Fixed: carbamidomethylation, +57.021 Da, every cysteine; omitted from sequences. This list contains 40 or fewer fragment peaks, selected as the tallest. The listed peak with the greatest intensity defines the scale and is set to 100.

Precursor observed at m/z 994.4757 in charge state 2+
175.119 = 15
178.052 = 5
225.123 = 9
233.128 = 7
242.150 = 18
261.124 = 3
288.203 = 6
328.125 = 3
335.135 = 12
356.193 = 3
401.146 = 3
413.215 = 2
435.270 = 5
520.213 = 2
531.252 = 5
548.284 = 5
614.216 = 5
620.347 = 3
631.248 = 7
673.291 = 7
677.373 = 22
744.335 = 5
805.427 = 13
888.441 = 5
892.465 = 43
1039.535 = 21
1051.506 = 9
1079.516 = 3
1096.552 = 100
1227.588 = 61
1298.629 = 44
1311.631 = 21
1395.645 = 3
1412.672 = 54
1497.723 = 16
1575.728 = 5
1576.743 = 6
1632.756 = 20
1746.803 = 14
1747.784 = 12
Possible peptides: {"LQNGYNAMGFSQGGQFLR": "99%"}
Mods: none; Molecular formula: C87H130N26O26S; Calculated monoisotopic mass: 1986.9370 Da; Mass error: -0.1 ppm; Bond coverage: 15 of 17; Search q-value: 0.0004; Protein match: Palmitoyl-protein thioesterase 1 (NEMVEDRAFT_v1g187212, A7S9F2); Protein positions: 65-82; Precursor neutral mass: 1986.937 Da
Marked peaks:
175.119 = 15 "y1"
178.052 = 5 "?"
225.123 = 9 "b2-NH3"
233.128 = 7 "?"
242.150 = 18 "b2"
261.124 = 3 "?"
288.203 = 6 "y2"
328.125 = 3 "?"
335.135 = 12 "int NGY"
356.193 = 3 "b3"
401.146 = 3 "?"
413.215 = 2 "b4"
435.270 = 5 "y3"
520.213 = 2 "?"
531.252 = 5 "?"
548.284 = 5 "?"
614.216 = 5 "?"
620.347 = 3 "y5"
631.248 = 7 "?"
673.291 = 7 "b6-NH3"
677.373 = 22 "y6"
744.335 = 5 "b7-NH3"
805.427 = 13 "y7"
888.441 = 5 "?"
892.465 = 43 "y8"
1039.535 = 21 "y9"
1051.506 = 9 "?"
1079.516 = 3 "y10-NH3"
1096.552 = 100 "y10"
1227.588 = 61 "y11"
1298.629 = 44 "y12"
1311.631 = 21 "?"
1395.645 = 3 "y13-NH3"
1412.672 = 54 "y13"
1497.723 = 16 "?"
1575.728 = 5 "y14"
1576.743 = 6 "y14 13C"
1632.756 = 20 "y15"
1746.803 = 14 "y16"
1747.784 = 12 "?"

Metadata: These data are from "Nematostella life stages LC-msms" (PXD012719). Biological source: Nematostella vectensis. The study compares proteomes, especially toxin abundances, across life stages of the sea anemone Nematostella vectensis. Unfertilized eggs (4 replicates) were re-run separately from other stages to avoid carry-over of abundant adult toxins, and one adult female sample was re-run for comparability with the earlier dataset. The peptides come from proteins digested with trypsin. The instrument was Q Exactive. Peaks come from MaxQuant's processed lists, in which most multiply charged fragments are given as 1+.